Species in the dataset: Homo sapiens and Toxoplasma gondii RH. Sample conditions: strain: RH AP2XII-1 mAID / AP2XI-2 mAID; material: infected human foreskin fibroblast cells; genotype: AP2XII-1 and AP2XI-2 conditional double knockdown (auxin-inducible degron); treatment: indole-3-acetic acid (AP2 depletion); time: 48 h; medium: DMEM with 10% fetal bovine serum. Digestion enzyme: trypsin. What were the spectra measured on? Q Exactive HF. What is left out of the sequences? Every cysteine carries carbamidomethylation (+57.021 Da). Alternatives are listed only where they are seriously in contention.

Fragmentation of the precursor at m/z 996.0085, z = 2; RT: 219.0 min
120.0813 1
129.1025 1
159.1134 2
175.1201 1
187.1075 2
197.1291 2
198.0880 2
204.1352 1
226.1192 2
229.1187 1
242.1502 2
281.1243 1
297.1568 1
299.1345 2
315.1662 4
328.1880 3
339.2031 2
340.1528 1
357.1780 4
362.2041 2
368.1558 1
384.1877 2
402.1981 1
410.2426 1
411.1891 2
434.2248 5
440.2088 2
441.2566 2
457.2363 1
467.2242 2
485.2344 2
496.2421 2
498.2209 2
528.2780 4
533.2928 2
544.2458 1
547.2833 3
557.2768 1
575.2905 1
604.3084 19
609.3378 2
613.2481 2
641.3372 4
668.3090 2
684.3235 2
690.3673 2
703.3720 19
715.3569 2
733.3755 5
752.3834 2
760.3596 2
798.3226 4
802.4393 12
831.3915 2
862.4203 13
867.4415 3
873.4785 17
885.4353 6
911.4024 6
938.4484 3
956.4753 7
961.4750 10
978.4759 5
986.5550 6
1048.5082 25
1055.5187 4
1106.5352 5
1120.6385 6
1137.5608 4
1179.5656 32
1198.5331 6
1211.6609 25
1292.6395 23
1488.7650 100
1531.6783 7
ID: SVQSTPVLMSVEEAVSAEK
Reliability: very high
Other possibilities: none found
Modifications: none | Chemical formula: C84H143N21O32S | Order not shown by the fragments: S1-V2, P6-V7, E13-A14, S16-K19
Ion assignments:
y1-H2O: 129.1025
a2: 159.1134
b2: 187.1075
internal PV: 197.1291
internal VE: 229.1187
b3-H2O: 297.1568
b3: 315.1662
b4-H2O: 384.1877
b4: 402.1981
y4: 434.2248
b5-H2O: 485.2344
y5: 533.2928
y7-H2O: 715.3569
y7: 733.3755
y8: 862.4203
y9: 961.4750
y10: 1048.5082
y11: 1179.5656
y12: 1292.6395
y14: 1488.7650
Likely co-fragmented peptide: LQDAFSSIGQSCHLDLPQIAVVGGQSAGK, charge 3, m/z 995.17; its peaks: y2 204.1352, b2 242.1502, b3 357.1780, y4 362.2041, y6 547.2833, y7 604.3084, y8 703.3720, y9 802.4393, y10 873.4785